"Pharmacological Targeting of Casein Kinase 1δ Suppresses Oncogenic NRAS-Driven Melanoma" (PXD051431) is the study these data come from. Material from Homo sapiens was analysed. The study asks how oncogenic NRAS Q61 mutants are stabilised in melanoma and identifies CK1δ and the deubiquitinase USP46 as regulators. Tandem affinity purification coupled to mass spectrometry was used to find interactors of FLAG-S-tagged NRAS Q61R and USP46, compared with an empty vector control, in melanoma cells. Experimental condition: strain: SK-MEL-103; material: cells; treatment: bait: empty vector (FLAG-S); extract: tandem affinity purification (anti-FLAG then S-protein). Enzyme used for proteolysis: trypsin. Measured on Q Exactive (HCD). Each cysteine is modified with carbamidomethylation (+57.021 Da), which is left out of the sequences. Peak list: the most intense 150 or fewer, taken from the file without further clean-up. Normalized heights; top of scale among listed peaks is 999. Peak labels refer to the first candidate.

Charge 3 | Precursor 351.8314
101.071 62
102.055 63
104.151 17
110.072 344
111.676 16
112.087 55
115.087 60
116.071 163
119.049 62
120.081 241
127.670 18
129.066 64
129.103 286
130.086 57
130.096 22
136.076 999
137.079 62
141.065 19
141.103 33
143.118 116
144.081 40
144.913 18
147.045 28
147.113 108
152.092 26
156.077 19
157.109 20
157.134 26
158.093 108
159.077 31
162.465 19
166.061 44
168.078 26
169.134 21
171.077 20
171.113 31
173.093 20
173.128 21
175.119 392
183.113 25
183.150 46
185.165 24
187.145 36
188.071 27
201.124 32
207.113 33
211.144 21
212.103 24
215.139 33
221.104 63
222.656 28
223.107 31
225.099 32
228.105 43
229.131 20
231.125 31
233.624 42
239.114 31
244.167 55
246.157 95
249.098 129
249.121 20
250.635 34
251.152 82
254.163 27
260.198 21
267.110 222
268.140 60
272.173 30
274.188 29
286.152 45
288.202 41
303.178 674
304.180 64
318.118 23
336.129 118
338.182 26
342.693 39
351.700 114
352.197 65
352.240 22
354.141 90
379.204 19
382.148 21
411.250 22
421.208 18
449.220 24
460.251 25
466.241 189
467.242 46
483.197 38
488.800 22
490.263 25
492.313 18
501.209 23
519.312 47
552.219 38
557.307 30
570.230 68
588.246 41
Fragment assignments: 175.119 (y_1 +R), 246.157 (y_2 +A), 303.178 (y_3 +G), 152.092 (y_3²⁺), 466.241 (y_4 +Y), 233.624 (y_4²⁺), 267.110 (b_2 +EH), 354.141 (b_3 +S), 501.209 (b_4 +F), 588.246 (b_5 +S), 157.109 (y_1-H2O), 158.093 (y_1-NH3), 229.131 (y_2-NH3), 286.152 (y_3-NH3), 449.220 (y_4-NH3), 249.098 (b_2-H2O), 336.129 (b_3-H2O), 483.197 (b_4-H2O), 570.230 (b_5-H2O), 102.055 (a_1), 239.114 (a_2), 101.071 (internal GA-CO), 129.066 (internal GA), 225.099 (internal HS), 110.072 (imm. H), 112.087 (imm. R-NH3), 120.081 (imm. F), 136.076 (imm. Y), 137.079 (imm. Y iso1), 304.180 (y_3 iso1), 467.242 (y_4 iso1)
Best match: EHSFSYGAR, confident
Modified residues: none
Elemental formula: C46H64N14O15
Monoisotopic mass: 1052.4676 Da
Explained intensity: 61%
Bonds covered: 7 of 8
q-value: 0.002
Precursor neutral mass: 1052.472 Da
Order not fixed by the main ion series: E1-H2